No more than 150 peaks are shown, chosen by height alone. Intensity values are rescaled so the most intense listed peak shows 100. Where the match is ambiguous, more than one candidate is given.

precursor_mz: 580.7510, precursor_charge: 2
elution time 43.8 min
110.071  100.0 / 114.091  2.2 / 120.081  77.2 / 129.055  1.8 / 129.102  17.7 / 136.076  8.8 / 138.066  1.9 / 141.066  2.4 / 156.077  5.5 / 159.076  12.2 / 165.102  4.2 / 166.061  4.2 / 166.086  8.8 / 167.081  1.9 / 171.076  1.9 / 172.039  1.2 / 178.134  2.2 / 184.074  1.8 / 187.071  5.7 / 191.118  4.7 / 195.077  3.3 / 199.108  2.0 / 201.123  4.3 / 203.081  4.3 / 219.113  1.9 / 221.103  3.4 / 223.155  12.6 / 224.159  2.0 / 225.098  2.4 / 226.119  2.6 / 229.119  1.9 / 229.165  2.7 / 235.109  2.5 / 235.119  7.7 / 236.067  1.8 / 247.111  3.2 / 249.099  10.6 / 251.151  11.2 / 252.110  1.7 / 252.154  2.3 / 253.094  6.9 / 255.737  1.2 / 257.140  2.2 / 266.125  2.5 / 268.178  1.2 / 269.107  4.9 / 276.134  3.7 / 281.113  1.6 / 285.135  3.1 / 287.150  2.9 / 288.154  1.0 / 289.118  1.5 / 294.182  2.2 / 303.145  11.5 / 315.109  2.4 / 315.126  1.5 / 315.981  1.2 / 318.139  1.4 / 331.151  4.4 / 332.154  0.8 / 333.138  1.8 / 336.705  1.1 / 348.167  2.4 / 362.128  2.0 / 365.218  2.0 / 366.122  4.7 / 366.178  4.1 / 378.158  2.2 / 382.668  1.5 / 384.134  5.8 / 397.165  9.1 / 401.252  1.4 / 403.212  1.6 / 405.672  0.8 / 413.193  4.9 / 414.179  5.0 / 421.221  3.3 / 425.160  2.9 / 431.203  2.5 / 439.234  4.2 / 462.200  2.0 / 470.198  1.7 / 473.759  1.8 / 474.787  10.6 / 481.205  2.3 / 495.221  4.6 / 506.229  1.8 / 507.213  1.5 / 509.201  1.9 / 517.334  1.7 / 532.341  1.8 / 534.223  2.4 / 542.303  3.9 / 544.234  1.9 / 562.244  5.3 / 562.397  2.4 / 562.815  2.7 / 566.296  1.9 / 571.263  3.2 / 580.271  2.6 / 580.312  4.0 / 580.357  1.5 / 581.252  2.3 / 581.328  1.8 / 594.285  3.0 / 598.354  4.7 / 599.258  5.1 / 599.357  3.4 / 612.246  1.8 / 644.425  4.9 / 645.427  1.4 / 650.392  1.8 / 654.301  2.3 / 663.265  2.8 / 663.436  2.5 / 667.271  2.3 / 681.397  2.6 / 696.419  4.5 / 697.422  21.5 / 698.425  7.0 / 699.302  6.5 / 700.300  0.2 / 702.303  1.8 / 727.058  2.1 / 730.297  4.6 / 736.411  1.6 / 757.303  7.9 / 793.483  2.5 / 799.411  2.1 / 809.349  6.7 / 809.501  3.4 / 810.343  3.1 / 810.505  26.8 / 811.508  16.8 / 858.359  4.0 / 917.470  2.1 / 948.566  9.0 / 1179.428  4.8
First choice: DAFQHMQHF
Posterior probability: 99%
Modified residues: none | Calculated mass: 1159.4869 Da | Cleavages seen: 6 of 8 | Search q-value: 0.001 | Protein's organism: Homo sapiens | Stretches of unproven order: D1-A2, F3-Q4
Ions assigned:
166.086	y1
303.145	y2
431.203	y3
562.244	y4
699.302	y5
187.071	b2
462.200	b4
599.258	b5
730.297	b6
858.359	b7
285.135	y2-H2O
413.193	y3-H2O
544.234	y4-H2O
405.672	y6-NH3++
159.076	a2
571.263	a5
702.303	a6
397.165	int(QHM)
534.223	int(HMQH)
110.071	imm. H
120.081	imm. F
700.300	y5 isotope

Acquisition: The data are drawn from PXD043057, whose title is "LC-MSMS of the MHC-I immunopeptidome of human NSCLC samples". Derived from Homo sapiens. Sample details: material: lung tumor tissue; clinical group: non-small cell lung carcinoma; extract: MHC class I immunoprecipitation (W6/32), eluted peptides. Undigested sample; no protease applied. Measurements were performed with orbitrap as the instrument.